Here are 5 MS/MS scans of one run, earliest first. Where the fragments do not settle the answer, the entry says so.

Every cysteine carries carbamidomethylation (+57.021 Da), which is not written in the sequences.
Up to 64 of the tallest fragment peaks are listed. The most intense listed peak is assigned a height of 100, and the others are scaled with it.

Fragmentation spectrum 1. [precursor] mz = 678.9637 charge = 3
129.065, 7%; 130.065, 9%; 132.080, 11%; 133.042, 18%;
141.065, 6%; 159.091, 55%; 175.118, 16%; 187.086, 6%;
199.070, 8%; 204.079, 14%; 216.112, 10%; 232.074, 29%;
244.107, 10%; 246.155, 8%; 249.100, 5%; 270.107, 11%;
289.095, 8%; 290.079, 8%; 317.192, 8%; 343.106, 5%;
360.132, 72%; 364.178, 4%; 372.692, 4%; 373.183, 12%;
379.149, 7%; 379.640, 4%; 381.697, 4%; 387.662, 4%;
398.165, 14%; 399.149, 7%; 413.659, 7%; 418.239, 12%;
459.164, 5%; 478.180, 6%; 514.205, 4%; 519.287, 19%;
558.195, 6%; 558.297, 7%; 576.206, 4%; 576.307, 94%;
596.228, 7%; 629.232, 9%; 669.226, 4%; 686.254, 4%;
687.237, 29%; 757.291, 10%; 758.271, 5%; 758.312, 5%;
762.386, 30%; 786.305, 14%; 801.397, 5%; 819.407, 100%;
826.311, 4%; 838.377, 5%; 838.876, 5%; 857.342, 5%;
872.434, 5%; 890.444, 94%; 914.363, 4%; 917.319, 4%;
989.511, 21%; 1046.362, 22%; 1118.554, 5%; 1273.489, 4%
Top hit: CAQPGDQCQ(deam)VAGWGTTAAR
Assignment confidence: confident, 99%
Explained peaks:
| m/z | ion |
|---|---|
| 819.407 | y8+ |
| 576.307 | y6+ |
| 890.444 | y9+ |
| 360.132 | b3+ |
| 159.091 | W immonium |
| 762.386 | y7+ |
| 687.237 | int PGDQCQ(deam) |
| 232.074 | b2+ |
| 1046.362 | b9+ |
| 989.511 | y10+ |
| 519.287 | y5+ |
| 133.042 | a1+ |
| 175.118 | y1+ |
| 204.079 | a2+ |
| 398.165 | int QPGD |
| 373.183 | y7-NH3++ |
| 418.239 | y4+ |
| 270.107 | int PGD |
| 216.112 | int GW-CO |
| 244.107 | int GW |
| 757.291 | b7+ |
| 629.232 | b6+ |
| 289.095 | int QC |
| 290.079 | int CQ(deam) |
| 317.192 | y3+ |
| 246.155 | y2+ |
| 558.297 | y6-H2O+ |
| 129.065 | int AG |
| 558.195 | int PGDQC |
| 343.106 | b3-NH3+ |
| 1118.554 | y11+ |
| 838.876 | y16++ M+1 |
| 801.397 | y8-H2O+ |
| 872.434 | y9-H2O+ |
| 838.377 | y16++ |
| 372.692 | y7-H2O++ |
| 917.319 | b8+ |
| 381.697 | y7++ |
| 1273.489 | b12+ |
| 514.205 | b5+ |

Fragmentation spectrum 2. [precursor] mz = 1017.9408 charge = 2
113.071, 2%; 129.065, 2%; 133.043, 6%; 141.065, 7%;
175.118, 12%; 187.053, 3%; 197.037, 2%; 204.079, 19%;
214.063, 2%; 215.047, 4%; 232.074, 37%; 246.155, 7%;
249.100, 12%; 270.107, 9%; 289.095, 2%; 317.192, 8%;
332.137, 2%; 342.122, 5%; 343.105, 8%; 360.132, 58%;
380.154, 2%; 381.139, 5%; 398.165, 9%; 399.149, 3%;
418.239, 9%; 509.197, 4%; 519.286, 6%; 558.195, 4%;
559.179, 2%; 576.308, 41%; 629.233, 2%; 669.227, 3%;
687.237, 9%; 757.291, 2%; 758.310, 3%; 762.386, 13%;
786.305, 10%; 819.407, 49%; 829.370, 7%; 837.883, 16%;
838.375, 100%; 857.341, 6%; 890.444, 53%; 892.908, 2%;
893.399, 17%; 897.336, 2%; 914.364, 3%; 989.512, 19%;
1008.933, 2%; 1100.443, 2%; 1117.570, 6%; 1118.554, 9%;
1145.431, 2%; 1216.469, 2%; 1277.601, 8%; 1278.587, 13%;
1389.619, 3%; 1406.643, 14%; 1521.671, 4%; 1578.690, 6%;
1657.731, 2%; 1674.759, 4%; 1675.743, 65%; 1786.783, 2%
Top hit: CAQPGDQCQ(deam)VAGWGTTAAR
Assignment confidence: confident, 98%
Explained peaks:
| m/z | ion |
|---|---|
| 838.375 | y16++ |
| 1675.743 | y16+ |
| 360.132 | b3+ |
| 890.444 | y9+ |
| 819.407 | y8+ |
| 576.308 | y6+ |
| 232.074 | b2+ |
| 989.512 | y10+ |
| 204.079 | a2+ |
| 893.399 | y17-H2O++ |
| 1406.643 | y13+ |
| 1278.587 | y12+ |
| 762.386 | y7+ |
| 175.118 | y1+ |
| 398.165 | int QPGD |
| 270.107 | int PGD |
| 687.237 | int PGDQCQ(deam) |
| 418.239 | y4+ |
| 1118.554 | y11+ |
| 317.192 | y3+ |
| 343.105 | b3-NH3+ |
| 246.155 | y2+ |
| 829.370 | y16-H2O++ |
| 1578.690 | y15+ |
| 133.043 | a1+ |
| 519.286 | y5+ |
| 342.122 | b3-H2O+ |
| 1521.671 | y14+ |
| 558.195 | int PGDQC |
| 1389.619 | y13-NH3+ |
| 629.233 | b6+ |
| 1657.731 | y16-H2O+ |
| 1216.469 | b11+ |
| 214.063 | b2-H2O+ |
| 1008.933 | parent-H2O++ |
| 289.095 | int QC |
| 1145.431 | b10+ |
| 332.137 | a3+ |
| 129.065 | int AG |
| 757.291 | b7+ |
| 1786.783 | y17-NH3+ |

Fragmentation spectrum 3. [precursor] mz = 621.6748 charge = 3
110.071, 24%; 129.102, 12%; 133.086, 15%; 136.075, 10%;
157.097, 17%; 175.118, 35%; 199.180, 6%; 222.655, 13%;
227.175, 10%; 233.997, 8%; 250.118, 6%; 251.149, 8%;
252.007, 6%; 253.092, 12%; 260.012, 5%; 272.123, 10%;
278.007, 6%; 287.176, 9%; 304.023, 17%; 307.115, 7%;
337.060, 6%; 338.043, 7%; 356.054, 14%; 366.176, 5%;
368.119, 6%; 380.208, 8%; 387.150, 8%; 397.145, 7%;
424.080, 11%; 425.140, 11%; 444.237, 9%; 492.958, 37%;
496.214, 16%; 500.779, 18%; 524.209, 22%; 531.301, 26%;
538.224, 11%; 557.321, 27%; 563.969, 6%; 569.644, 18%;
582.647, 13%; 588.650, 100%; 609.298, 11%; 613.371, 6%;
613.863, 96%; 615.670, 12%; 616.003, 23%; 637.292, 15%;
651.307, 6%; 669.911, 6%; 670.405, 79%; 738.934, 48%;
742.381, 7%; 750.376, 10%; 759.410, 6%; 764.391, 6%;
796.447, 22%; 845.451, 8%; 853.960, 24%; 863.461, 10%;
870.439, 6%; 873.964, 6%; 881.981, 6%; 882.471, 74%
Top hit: VGDDHLLLLQGEQ(deam)LRR
Assignment confidence: confident, 99%
Explained peaks:
| m/z | ion |
|---|---|
| 588.650 | y15+++ |
| 613.863 | y10++ |
| 670.405 | y11++ |
| 882.471 | y15++ |
| 738.934 | y12++ |
| 175.118 | y1+ |
| 557.321 | y9++ |
| 531.301 | y13+++ |
| 853.960 | y14++ |
| 110.071 | H immonium |
| 616.003 | parent-NH3+++ |
| 796.447 | y13++ |
| 524.209 | b5+ |
| 569.644 | y14+++ |
| 500.779 | y8++ |
| 157.097 | b2+ |
| 496.214 | a5+ |
| 637.292 | b6+ |
| 222.655 | y3++ |
| 615.670 | parent-H2O+++ |
| 253.092 | int DH |
| 129.102 | a2+ |
| 609.298 | a6+ |
| 425.140 | int GDDH |
| 227.175 | int LL |
| 750.376 | b7+ |
| 272.123 | b3+ |
| 863.461 | b8+ |
| 287.176 | y4++ |
| 444.237 | y7++ |
| 845.451 | b8-H2O+ |
| 251.149 | int HL |
| 387.150 | b4+ |
| 380.208 | y6++ |
| 742.381 | y6-NH3+ |
| 870.439 | y7-NH3+ |
| 759.410 | y6+ |
| 199.180 | int LL-CO |
| 368.119 | int DDH |
| 873.964 | y15-NH3++ |
| 366.176 | int DHL |

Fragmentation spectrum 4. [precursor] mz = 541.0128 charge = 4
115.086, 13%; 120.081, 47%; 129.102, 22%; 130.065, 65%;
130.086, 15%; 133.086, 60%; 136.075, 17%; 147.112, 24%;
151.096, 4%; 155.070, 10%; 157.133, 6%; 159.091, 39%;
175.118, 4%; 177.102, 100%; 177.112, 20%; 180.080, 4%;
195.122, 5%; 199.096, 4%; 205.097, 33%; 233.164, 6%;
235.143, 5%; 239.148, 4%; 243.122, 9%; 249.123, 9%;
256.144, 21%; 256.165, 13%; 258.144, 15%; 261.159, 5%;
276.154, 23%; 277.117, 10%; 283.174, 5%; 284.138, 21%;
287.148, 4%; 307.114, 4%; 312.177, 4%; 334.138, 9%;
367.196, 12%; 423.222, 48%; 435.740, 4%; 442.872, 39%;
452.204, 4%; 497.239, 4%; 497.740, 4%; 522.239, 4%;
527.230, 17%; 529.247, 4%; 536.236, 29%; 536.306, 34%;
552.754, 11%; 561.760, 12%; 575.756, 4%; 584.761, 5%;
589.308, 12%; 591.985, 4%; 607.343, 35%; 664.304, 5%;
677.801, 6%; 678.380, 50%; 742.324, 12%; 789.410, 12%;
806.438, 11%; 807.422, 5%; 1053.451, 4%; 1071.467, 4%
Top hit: GFECKPHSQPWQAALFEK with an M+1 precursor
Assignment confidence: likely, 75%
Lower-ranked matches: GFECKPHSQPWQ(deam)AALFEK - unlikely, 10%
The extra dalton could be deamidation or an isotope peak.
Explained peaks under the best match:
| m/z | ion |
|---|---|
| 177.102 | a2+ |
| 678.380 | y6+ |
| 423.222 | y3+ |
| 120.081 | F immonium |
| 159.091 | W immonium |
| 607.343 | y5+ |
| 536.306 | y4+ |
| 205.097 | b2+ |
| 536.236 | b9++ |
| 147.112 | y1+ |
| 276.154 | y2+ |
| 129.102 | y1-H2O+ |
| 284.138 | int PW |
| 256.144 | int PW-CO |
| 527.230 | b9-H2O++ |
| 258.144 | y2-H2O+ |
| 130.086 | y1-NH3+ |
| 256.165 | int AAL |
| 789.410 | y7-NH3+ |
| 806.438 | y7+ |
| 277.117 | int FE |
| 334.138 | b3+ |
| 249.123 | int FE-CO |
| 233.164 | int LF-CO |
| 677.801 | b11++ |
| 584.761 | b10++ |
| 261.159 | int LF |
| 575.756 | b10-H2O++ |
| 1071.467 | b9+ |
| 452.204 | b11+++ |
| 1053.451 | b9-H2O+ |

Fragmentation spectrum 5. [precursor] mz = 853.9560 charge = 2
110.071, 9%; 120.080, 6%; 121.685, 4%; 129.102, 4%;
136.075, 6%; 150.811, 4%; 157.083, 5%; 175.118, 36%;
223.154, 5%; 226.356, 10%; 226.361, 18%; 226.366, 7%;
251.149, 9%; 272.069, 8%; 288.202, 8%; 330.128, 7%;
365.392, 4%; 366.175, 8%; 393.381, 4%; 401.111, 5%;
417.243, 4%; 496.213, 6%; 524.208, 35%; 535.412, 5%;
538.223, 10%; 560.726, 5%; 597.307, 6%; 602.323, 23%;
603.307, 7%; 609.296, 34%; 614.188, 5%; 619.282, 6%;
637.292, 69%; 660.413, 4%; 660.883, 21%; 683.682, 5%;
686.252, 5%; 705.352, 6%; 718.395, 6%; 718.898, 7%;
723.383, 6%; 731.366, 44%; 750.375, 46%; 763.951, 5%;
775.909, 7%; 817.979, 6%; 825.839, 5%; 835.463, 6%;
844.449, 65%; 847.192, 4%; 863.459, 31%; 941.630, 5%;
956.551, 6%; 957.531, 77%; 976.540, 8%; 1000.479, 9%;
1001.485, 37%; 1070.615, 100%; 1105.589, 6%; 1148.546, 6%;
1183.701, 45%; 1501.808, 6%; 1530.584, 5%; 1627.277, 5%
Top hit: VGDDHLLLLQ(deam)GEQLR
Assignment confidence: likely, 70%
Lower-ranked matches: VGDDHLLLLQGEQ(deam)LR - unlikely, 30%
The peaks do not settle the modification site.
Explained peaks under the best match:
| m/z | ion |
|---|---|
| 1070.615 | y9+ |
| 957.531 | y8+ |
| 637.292 | b6+ |
| 844.449 | y7+ |
| 750.375 | b7+ |
| 1183.701 | y10+ |
| 731.366 | y6+ |
| 175.118 | y1+ |
| 524.208 | b5+ |
| 609.296 | a6+ |
| 863.459 | b8+ |
| 602.323 | y5+ |
| 660.883 | y11++ |
| 110.071 | H immonium |
| 251.149 | int HL |
| 366.175 | int DHL |
| 976.540 | b9+ |
| 288.202 | y2+ |
| 718.898 | y12++ M+1 |
| 775.909 | y13++ |
| 619.282 | b6-H2O+ |
| 1105.589 | b10+ |
| 718.395 | y12++ |
| 496.213 | a5+ |
| 835.463 | a8+ |
| 223.154 | int HL-CO |
| 129.102 | a2+ |

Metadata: Source species: Homo sapiens. Synthetic kallikrein peptides and digested biological samples (seminal plasma, sweat) analysed on Q Exactive Plus; KLK4 immunoenrichment of seminal plasma. The digestion used trypsin. The experiment used HCD for fragmentation.